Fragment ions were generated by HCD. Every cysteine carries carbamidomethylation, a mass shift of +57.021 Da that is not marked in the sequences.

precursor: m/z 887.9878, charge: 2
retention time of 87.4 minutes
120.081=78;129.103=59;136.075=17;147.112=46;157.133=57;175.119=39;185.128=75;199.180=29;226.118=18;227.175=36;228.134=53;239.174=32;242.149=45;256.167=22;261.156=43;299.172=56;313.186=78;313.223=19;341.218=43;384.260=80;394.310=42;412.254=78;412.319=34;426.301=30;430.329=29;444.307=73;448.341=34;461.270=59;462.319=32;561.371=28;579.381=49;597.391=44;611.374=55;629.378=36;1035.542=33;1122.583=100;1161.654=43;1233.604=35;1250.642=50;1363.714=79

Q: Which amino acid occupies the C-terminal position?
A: That is lysine (K).

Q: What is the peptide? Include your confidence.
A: ALAGVLQSGFQELSLNK
Assignment confidence: 0.99

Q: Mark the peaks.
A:
- Imm-F, 120.081
- y1-H2O+, 129.103
- y1+, 147.112
- a2+, 157.133
- b2+, 185.128
- int(LN), 228.134
- int(LQ), 242.149
- b3+, 256.167
- y2+, 261.156
- b4+, 313.186
- int(VLQ), 341.218
- a5+, 384.260
- b5+, 412.254
- y4+, 461.270
- y9+, 1035.542
- y10+, 1122.583
- y11-NH3+, 1233.604
- y11+, 1250.642
- y12+, 1363.714

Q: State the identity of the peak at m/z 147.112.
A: That's y1+ at m/z 147.112, in other words the last residue (K), charge 1+.

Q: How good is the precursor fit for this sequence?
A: Computed m/z 887.9885, giving -0.8 ppm error.